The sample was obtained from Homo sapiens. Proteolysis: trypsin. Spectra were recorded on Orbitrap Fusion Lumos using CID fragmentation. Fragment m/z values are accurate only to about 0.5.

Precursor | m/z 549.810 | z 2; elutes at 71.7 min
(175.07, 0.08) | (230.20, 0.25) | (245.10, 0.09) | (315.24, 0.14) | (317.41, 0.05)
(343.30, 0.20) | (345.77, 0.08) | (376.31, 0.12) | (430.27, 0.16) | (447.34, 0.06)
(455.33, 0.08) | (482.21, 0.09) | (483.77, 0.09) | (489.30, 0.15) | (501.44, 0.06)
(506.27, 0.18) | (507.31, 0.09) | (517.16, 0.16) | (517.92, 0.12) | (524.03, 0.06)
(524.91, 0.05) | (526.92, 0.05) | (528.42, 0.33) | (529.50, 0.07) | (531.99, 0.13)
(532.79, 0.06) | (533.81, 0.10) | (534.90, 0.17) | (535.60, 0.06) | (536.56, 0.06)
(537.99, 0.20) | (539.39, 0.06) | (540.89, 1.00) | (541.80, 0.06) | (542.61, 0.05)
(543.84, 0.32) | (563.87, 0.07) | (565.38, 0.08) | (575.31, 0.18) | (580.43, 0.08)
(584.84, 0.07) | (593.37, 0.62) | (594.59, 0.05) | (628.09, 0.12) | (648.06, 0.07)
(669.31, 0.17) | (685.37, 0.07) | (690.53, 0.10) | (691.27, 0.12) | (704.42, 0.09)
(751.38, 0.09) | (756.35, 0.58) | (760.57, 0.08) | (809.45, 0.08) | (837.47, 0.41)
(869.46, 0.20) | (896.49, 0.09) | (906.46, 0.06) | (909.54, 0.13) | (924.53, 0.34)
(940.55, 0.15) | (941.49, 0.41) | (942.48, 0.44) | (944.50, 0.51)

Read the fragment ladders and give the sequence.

From precursor m/z 549.810 and charge 2+, the neutral mass comes to 1097.605 Da.

The y series goes from the C-terminus, and its starting value is water plus a proton (19.018):
y1 175.07: +156.05 = R
y? 506.27: +331.20 = a gap, not read here
y? 669.31: +163.04 = Y
y? 756.35: +87.04 = S
MH+ exceeds the last y ion by 342.26, corresponding to L/I with the terminal +229.16

b ladder from the N-terminus, baseline proton = 1.007:
b1 343.30: +342.29 = L/I with the terminal +229.16
b2 430.27: +86.97 = S
b3 593.37: +163.10 = Y
b4 690.53: +97.16 = P
b5 837.47: +146.94 = F
b6 924.53: +87.06 = S
Final b -> MH+ less water: 156.07 = R

Assigned peptide (+229.16)-LSYPFSR, theoretical mass 1097.607 Da. The ladders do not distinguish L from I.

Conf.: near certain, 99%
Annotated peaks:
y1	175.07
y2-NH3	245.10
a1	315.24
b1	343.30
b2	430.27
y4-NH3	489.30
y4	506.27
precursor-H2O++	540.89
a3	565.38
b3-H2O	575.31
b3	593.37
y5	669.31
b4	690.53
y6	756.35
a5	809.45
b5	837.47
a6	896.49
b6-H2O	906.46
b6	924.53